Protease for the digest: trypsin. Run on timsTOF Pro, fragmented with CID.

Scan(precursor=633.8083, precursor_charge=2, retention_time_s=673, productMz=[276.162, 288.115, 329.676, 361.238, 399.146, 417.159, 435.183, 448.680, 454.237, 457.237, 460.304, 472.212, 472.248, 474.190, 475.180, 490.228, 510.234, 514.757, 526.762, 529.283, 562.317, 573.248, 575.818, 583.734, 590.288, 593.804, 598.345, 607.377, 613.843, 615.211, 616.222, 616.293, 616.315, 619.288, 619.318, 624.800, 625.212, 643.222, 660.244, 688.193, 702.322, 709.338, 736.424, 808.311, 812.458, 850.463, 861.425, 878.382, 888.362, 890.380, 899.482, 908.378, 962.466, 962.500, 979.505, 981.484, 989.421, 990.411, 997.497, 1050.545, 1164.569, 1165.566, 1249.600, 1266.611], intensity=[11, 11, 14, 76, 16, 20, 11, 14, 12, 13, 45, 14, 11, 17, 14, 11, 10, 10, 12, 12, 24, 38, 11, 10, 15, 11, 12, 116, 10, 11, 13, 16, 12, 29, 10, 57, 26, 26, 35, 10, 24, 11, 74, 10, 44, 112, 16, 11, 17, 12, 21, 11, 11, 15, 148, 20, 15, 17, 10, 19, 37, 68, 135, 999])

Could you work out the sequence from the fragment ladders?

The precursor sits at m/z 633.8083 with charge 2+, so the neutral mass is 1265.602 Da.

y ions: C-terminus first, starting mass water plus a proton (19.018):
y? 361.238: +342.220 = an unread stretch
y? 460.304: +99.066 = V
y? 607.377: +147.073 = F
y? 736.424: +129.047 = E
y? 850.463: +114.039 = N
y? 979.505: +129.042 = E
y? 1050.545: +71.040 = A
y? 1165.566: +115.021 = maybe D
Gap between the last y ion and the whole peptide (MH+): 101.04 = T

b-ion ladder, read starting at the N-terminus, from a single proton (1.007):
b? 288.115: +287.108 = a mass that would fit T + W
b? 417.159: +129.044 = E
b? 660.244: +243.085 = a mass that would fit D + Q, or E + N, or G + W

From these steps alone: T[115.021]AENEFV[342.220].

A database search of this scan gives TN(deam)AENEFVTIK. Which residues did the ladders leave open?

Gap 115.021 -> N(deam) (115.027)
Gap 342.220 -> TIK (342.227)
Whole peptide: calculated 1265.614 Da, measured 1265.602.

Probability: 99%
Fragment matches: precursor (1266.61); y8 (979.51); y5 (607.38); y7 (850.46); y3 (361.24); y6 (736.42); y10 (1165.57); precursor-H2O(2+) (624.80); y4 (460.30); b6 (660.24); b6-NH3 (643.22); b4 (417.16); y9 (1050.55); b8-H2O (888.36); b9-NH3 (990.41); b4-H2O (399.15); b9-H2O (989.42); internal-NEFV (490.23); b3 (288.12); y8-NH3 (962.47)